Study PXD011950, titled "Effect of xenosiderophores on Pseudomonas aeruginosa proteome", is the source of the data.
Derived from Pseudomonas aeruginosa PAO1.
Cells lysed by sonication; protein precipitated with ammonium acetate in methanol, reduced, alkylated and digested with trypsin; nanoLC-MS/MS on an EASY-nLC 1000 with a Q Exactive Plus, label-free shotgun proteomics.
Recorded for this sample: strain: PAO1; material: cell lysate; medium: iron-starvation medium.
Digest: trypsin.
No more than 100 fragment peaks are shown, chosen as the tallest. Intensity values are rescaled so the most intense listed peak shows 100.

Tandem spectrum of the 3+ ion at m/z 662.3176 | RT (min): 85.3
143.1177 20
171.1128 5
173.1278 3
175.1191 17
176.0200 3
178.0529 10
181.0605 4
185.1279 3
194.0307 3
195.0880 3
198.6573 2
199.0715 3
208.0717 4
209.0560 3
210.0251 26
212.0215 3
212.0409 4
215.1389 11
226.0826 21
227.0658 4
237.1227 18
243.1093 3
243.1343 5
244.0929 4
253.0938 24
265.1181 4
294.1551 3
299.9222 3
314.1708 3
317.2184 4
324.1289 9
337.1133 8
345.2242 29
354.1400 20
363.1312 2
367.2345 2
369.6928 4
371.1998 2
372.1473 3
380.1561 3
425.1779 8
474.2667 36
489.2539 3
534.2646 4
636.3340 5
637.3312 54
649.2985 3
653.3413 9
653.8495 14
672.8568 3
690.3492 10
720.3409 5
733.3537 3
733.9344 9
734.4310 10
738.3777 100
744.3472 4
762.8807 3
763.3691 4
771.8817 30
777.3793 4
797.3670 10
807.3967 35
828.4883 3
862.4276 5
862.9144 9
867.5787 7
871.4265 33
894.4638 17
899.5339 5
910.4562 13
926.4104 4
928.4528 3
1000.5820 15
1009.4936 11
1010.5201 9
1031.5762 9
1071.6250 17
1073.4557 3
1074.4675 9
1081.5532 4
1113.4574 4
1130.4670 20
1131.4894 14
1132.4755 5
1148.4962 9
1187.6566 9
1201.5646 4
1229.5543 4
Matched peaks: y1 +R = 175.12 | y3 +GL = 345.22 | y4 +E = 474.27 | y5 +Y = 637.33 | y6 +T = 738.38 | y6^2 = 369.69 | y8 +GV = 894.46 | y9 +D = 1009.49 | y12^2 +RVD = 690.35 | y13^2 +Y = 771.88 | y14^2 +A = 807.40 | y15^2 +Q = 871.43 | y16^2 +N = 928.45 | b2 +EN = 244.09 | b3 +Q = 372.15 | b10 = 1148.50 | y13-18^2 = 762.88 | y13-17^2 = 763.37 | y15-18^2 = 862.43 | y15-17^2 = 862.91 | b2-18 = 226.08 | b2-17 = 227.07 | b3-18 = 354.14 | b4-18 = 425.18 | b6-18 = 744.35 | b9-18 = 1073.46 | b11-18 = 1229.55 | int. GL-28 = 143.12 | int. GL = 171.11 | int. TY-28 = 237.12 | int. NQ = 243.11 | int. TY = 265.12 | int. YRVD = 534.26
Interpretation: ENQAYRVDDGVTYEGLR
ID confidence: near certain
Elemental formula: C84H129N25O31
Precursor error: +1.2 ppm
Backbone bonds with an ion: 13 of 16
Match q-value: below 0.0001
Source protein: chitinase (chiC, Q9I1H5)
Protein's organism: Pseudomonas aeruginosa
Precursor neutral mass: 1983.931 Da
Order taken from the database: R6-D8, G15-L16